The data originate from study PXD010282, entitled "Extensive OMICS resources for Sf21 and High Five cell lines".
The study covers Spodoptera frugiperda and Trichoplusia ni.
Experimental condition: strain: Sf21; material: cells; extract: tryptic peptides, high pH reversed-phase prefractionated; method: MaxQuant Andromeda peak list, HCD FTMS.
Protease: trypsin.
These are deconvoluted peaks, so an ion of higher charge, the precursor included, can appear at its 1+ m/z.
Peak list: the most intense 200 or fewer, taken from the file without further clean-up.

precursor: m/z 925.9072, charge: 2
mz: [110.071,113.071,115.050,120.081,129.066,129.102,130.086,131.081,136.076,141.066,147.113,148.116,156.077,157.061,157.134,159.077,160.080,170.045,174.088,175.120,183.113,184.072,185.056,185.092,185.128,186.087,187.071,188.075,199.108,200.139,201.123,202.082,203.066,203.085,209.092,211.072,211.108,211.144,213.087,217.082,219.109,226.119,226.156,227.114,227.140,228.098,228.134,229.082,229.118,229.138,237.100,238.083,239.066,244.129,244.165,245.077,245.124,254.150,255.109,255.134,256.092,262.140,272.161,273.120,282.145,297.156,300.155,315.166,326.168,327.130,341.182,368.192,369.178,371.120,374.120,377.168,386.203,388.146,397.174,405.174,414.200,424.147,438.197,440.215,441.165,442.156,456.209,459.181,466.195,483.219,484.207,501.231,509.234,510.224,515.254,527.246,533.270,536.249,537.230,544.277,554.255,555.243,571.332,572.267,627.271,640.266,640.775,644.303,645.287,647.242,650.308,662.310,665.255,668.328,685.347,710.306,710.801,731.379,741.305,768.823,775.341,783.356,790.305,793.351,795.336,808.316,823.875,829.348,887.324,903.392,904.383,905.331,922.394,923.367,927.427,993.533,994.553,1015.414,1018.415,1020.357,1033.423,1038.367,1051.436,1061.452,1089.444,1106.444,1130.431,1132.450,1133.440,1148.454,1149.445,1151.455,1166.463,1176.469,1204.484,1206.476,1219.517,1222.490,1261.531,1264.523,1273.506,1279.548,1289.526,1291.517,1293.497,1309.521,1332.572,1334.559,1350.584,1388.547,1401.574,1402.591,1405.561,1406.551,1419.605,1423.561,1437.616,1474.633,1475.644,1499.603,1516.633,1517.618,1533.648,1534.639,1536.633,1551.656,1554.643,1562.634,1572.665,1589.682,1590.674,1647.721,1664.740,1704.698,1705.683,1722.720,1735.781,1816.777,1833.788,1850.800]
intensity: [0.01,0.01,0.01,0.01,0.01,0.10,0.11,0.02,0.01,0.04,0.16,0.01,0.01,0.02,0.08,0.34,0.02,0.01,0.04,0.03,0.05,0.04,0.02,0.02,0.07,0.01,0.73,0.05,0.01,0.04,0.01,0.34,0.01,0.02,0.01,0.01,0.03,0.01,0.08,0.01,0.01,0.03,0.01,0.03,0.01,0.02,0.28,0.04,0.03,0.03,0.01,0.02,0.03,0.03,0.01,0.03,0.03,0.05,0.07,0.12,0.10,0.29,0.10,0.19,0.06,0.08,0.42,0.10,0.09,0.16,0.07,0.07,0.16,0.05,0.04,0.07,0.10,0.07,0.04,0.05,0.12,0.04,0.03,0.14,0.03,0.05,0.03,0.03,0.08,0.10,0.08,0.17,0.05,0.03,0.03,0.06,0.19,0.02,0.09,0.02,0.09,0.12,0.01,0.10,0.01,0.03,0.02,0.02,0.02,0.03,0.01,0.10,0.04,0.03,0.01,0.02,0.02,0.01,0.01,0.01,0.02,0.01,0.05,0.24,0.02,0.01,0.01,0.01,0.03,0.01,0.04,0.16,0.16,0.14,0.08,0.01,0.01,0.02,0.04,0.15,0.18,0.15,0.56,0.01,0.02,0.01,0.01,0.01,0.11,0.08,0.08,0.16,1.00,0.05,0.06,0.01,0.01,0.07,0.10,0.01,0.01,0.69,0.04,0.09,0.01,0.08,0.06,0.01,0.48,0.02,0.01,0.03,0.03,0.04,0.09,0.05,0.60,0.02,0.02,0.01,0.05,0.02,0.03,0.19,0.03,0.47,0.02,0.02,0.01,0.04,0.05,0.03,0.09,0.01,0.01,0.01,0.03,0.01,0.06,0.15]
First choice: DALNSAIDEEMERDDK (99%)
Calculated monoisotopic mass: 1849.8000 Da | Mass error: -0.1 ppm | Explained intensity: 70% | Bonds covered: 15 of 15 | Neutral mass: 1849.800 Da | Order not fixed by the main ion series: none
Annotated peaks:
y1+ +K 147.113
y2+ +D 262.140
y3+ +D 377.168
y4+ +R 533.270
y5+ +E 662.310
y6+ +M 793.351
y7+ +E 922.394
y8+ +E 1051.436
y9+ +D 1166.463
y10+ +I 1279.548
y11+ +A 1350.584
y12+ +S 1437.616
y13+ +N 1551.656
y14+ +L 1664.740
y15+ +A 1735.781
b2+ +DA 187.071
b3+ +L 300.155
b4+ +N 414.200
b5+ +S 501.231
b6+ +A 572.267
b7+ +I 685.347
b14+ 1589.682
b14++ 795.336
b15+ +D 1704.698
y1-H2O+ 129.102
y1-NH3+ 130.086
y2-H2O+ 244.129
y4-H2O+ 515.254
y5-H2O+ 644.303
y5-NH3+ 645.287
y6-H2O+ 775.341
y7-H2O+ 904.383
y8-H2O+ 1033.423
y9-H2O+ 1148.454
y9-NH3+ 1149.445
y10-H2O+ 1261.531
y11-H2O+ 1332.572
y12-H2O+ 1419.605
y12-H2O++ 710.306
y13-H2O+ 1533.648
y13-NH3+ 1534.639
y14-NH3+ 1647.721
y14-H2O++ 823.875
b3-H2O+ 282.145
b4-NH3+ 397.174
b5-H2O+ 483.219
b5-NH3+ 484.207
b6-H2O+ 554.255
b6-NH3+ 555.243
b7-NH3+ 668.328
b8-NH3+ 783.356
a2+ 159.077
a3+ 272.161
a4+ 386.203
parent+ 1850.800
AL-CO internal 157.134
NS-CO internal 174.088
NS-H2O internal 184.072
AL internal 185.128
LN-CO internal 200.139
ID-CO internal 201.123
NS internal 202.082
DE-CO internal 217.082
LN internal 228.134
ID internal 229.118
DE internal 245.077
NSA-H2O internal 255.109
NSA internal 273.120
LNS-H2O internal 297.156
LNS internal 315.166
DEE internal 374.120
y1+ isotope 148.116
a2+ isotope 160.080
b2+ isotope 188.075
NS internal isotope 203.085
LN internal isotope 229.138
b14+ isotope 1590.674